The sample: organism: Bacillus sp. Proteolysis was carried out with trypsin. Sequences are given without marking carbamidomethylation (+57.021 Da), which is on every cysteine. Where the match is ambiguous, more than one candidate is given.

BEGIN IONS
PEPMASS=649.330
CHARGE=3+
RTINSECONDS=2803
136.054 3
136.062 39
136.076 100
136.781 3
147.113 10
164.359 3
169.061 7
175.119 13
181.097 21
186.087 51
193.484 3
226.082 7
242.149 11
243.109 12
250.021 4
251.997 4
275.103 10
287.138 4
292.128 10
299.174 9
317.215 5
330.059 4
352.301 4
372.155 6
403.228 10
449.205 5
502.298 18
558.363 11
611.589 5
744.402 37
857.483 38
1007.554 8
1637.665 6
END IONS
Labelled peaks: 175.12 y1 +R, 403.23 y3 +VE, 502.30 y4 +V, 744.40 y6 +NQ, 857.48 y7 +L, 186.09 b2 +GQ, 299.17 b3 +I, 287.14 y2-NH3, 169.06 b2-NH3, 242.15 int(QI), 243.11 int(NQ), 292.13 int(QY), 136.08 immonium Y
Ranking:
1) GQIQENQYQLNQVVER (90%)
Mods: none
Monoisotopic mass: 1944.9654 Da
Share of listed intensity explained: 67%
Neutral mass: 1944.968 Da
Residues whose order the peaks leave open: G1-Q2, Q4-Q9, N11-Q12, V14-E15